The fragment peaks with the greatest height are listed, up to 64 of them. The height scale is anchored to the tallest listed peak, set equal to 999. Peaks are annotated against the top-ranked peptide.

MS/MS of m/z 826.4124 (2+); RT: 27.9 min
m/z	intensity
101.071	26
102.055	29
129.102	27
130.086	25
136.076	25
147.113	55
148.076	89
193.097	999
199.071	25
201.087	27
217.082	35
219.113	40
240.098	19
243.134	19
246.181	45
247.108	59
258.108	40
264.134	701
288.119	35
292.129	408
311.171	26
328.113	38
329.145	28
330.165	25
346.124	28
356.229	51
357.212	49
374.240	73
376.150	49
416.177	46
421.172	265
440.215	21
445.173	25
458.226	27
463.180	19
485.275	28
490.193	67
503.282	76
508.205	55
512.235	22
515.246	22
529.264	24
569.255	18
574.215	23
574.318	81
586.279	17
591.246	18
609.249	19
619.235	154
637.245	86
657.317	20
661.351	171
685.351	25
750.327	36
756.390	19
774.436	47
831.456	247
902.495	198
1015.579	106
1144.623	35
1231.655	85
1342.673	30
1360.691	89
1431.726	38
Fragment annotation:
  147.11 y(1)+ +K
  246.18 y(2)+ +V
  374.24 y(3)+ +Q
  503.28 y(4)+ +E
  574.32 y(5)+ +A
  661.35 y(6)+ +S
  774.44 y(7)+ +L
  831.46 y(8)+ +G
  902.50 y(9)+ +A
  1015.58 y(10)+ +L
  1144.62 y(11)+ +E
  1231.66 y(12)+ +S
  1360.69 y(13)+ +E
  1431.73 y(14)+ +A
  292.13 b(2)+ +[+57.0215]-YA
  421.17 b(3)+ +E
  508.21 b(4)+ +S
  637.25 b(5)+ +E
  750.33 b(6)+ +L
  129.10 y(1)-H2O+
  130.09 y(1)-NH3+
  356.23 y(3)-H2O+
  357.21 y(3)-NH3+
  485.28 y(4)-H2O+
  1342.67 y(13)-H2O+
  490.19 b(4)-H2O+
  619.24 b(5)-H2O+
  193.10 a(1)+
  264.13 a(2)+
  609.25 a(5)+
  199.07 ES-H2O internal
  201.09 AE internal
  217.08 ES internal
  240.10 EQ-H2O internal
  243.13 EL internal
  258.11 EQ internal
  288.12 AES internal
  328.11 ESE-H2O internal
  329.15 AEQ internal
  330.17 SEL internal
  346.12 ESE internal
  416.18 SAEQ internal
  101.07 imm. Q
  102.06 imm. E
  136.08 imm. Y
Leading candidate: [+57.0215]-YAESELAGLSAEQVK
Confidence in the match: 85%
Other candidates: anything else, probability 15%
Modifications: carbamidomethylation on the N-terminus; Chemical formula: C71H114N18O27; Monoisotopic mass: 1650.8101 Da; Cleavages seen: 14 of 14; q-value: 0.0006; Source protein: Na(+)-translocating NADH-quinone reductase subunit A (nqrA, A0AA91I650); Position in protein: 106-120; Neutral mass: 1650.810 Da; Order not fixed by the main ion series: none

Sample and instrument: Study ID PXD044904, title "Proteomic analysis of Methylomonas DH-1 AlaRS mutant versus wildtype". The sample analysed here came from Methylomonas sp. Cell lysate proteins (100 µg) in TEAB reduced with DTT, alkylated with IAA, trypsin-digested, desalted on Oasis HLB; nanoLC on PepMap C18 50 cm, 130 min gradient; Q Exactive Plus positive mode, data-dependent top 12. The digestion used trypsin. How were the spectra acquired? On Q Exactive Plus, using HCD.